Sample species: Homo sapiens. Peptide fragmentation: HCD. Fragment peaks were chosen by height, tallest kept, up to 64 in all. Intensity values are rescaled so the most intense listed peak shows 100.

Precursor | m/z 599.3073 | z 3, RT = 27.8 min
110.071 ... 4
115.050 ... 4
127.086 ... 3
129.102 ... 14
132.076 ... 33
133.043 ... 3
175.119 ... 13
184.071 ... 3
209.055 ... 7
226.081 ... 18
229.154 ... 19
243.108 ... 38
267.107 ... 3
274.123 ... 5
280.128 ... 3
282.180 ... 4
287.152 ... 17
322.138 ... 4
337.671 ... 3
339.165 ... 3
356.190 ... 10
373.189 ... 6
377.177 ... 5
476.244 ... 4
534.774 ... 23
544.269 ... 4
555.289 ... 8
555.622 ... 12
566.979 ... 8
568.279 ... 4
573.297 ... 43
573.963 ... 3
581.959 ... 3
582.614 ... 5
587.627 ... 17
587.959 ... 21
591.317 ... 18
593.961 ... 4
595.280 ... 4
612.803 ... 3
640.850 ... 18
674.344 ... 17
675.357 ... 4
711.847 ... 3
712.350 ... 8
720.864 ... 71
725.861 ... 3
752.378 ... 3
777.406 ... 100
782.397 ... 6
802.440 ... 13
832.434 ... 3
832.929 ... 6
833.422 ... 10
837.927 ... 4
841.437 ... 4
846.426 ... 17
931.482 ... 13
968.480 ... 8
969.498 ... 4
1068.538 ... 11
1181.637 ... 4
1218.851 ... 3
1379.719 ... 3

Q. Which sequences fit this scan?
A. NQLC[+57.0215]VLHEKTPVSDR
Certainty: firm
Close rivals: n/a

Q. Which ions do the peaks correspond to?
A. 110.071 immonium H | 133.043 immonium C(cam) | 175.119 y1 | 226.081 b2-NH3 | 243.108 b2 | 267.107 int(HE) | 274.123 int(LC[+57.0215]) | 287.152 y5++ | 339.165 b3-NH3 | 356.190 b3 | 373.189 int(LC[+57.0215]V) | 377.177 y3 | 476.244 y4 | 534.774 y9++ | 555.289 y5-H2O | 573.297 y5 | 591.317 y10++ | 640.850 y11++ | 674.344 y6 | 712.350 y12-NH3++ | 720.864 y12++ | 777.406 y13++ | 802.440 y7 | 832.434 y14-H2O++ | 832.929 y14-NH3++ | 841.437 y14++ | 931.482 y8 | 1068.538 y9

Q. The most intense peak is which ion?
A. At m/z 777.406 the ion is y13++, which denotes the last 13 residues (LCVLHEKTPVSDR), charge 2+.

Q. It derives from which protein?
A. Albumin (ALB, P02768), residues 482 to 496.

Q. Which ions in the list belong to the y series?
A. y1, y3, y4, y5, y6, y7, y8, y9, y10, y11, y12, y13 and y14.

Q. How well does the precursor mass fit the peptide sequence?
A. Calculation gives m/z 599.3088, hence an error of -2.6 ppm.